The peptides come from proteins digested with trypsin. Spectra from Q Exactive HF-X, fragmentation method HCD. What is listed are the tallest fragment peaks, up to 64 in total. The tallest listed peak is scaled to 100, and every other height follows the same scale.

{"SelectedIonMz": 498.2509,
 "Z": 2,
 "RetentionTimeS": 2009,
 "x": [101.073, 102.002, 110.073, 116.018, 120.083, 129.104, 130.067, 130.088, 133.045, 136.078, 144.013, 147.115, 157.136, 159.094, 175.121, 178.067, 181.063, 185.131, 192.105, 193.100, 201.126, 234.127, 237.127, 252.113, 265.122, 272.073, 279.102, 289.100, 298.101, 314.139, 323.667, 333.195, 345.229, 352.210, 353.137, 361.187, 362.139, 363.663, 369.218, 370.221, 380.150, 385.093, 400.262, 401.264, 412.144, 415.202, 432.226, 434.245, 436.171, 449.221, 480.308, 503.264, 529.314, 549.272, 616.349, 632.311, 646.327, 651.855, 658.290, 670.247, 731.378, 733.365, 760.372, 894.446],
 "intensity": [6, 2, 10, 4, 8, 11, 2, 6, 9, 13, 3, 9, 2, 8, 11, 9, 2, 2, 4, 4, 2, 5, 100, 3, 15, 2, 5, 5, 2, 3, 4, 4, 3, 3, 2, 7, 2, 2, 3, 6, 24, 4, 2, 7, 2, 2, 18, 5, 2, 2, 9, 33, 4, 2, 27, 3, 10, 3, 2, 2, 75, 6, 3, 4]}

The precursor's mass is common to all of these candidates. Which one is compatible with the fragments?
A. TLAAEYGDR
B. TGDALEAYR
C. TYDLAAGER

TYDLAAGER, choice C.

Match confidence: confident, 99%
Identified fragments: [(175.121, "y1"), (361.187, "y3"), (432.226, "y4"), (503.264, "y5"), (616.349, "y6"), (731.378, "y7"), (894.446, "y8"), (265.122, "b2"), (380.150, "b3"), (415.202, "y4-NH3"), (362.139, "b3-H2O"), (237.127, "a2"), (157.136, "internal LA-CO"), (185.131, "internal LA"), (279.102, "internal YD"), (136.078, "Y immonium")]
Probable second peptide in the scan: C[+57.0215]QFC[+57.0215]HNPDTWK, 3+, precursor 498.22. Ions: y1 147.115, b2 289.100, y2 333.195, y3 434.245, b3 436.171, y4 549.272, y5 646.327, y6 760.372